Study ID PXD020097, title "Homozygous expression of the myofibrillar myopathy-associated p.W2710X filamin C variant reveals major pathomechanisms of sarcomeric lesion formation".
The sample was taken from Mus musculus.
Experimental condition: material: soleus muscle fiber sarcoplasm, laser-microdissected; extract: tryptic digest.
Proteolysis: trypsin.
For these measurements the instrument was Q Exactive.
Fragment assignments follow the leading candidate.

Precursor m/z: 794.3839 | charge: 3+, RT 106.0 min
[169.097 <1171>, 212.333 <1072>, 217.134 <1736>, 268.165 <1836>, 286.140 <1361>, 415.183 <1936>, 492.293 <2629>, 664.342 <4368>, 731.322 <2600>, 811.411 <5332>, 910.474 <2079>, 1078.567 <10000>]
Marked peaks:
169.097,int(PA)
268.165,int(PAV)
286.140,b2+
415.183,b3+
492.293,y4+
664.342,y6+
731.322,b6+
811.411,y7+
910.474,y8+
1078.567,y10+
Best candidate: (+57.02)-VEESTQVGGDPFPAVFGDFLGR - 40%